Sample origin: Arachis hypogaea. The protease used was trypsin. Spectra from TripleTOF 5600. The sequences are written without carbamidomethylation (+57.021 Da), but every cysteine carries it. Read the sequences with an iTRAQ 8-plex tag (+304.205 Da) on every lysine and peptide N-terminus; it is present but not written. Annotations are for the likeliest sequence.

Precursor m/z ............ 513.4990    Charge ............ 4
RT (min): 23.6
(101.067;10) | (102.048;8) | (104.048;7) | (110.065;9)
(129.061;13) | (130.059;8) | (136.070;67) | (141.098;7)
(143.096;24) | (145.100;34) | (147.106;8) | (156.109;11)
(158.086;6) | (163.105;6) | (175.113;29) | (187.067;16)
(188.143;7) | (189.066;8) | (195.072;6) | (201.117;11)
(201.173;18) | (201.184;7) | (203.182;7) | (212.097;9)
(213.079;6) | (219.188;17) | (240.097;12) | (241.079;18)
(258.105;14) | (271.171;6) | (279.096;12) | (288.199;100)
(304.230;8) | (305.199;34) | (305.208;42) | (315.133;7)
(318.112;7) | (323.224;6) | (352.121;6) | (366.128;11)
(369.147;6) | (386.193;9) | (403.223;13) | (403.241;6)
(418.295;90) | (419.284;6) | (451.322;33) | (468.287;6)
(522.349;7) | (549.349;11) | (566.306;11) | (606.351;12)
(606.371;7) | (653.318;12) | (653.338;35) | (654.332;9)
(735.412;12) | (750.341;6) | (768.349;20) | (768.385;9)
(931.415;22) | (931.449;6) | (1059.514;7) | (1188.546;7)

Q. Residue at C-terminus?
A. The residue is arginine (R).

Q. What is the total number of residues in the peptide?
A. A total of 14 residues.

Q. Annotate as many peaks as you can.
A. {"271.171": "y(2)-NH3+", "288.199": "y(2)+", "305.208": "intact tag", "318.112": "internal MGE", "366.128": "internal YDS", "386.193": "y(3)-NH3+", "403.223": "y(3)+", "418.295": "b(1)+", "606.351": "b(3)+", "653.318": "y(5)+", "735.412": "b(4)+", "750.341": "y(6)-H2O+", "768.349": "y(6)+", "931.415": "y(7)+"}

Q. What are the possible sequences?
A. IMGEQEQYDSYDIR
Confidence in the match: 99%

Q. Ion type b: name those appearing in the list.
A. b1, b3 and b4.

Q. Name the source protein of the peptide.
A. Conglutin (Q647G9), residues 55 to 68; number of other genes with the same peptide: 2.

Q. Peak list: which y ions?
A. y2, y3, y5, y6 and y7.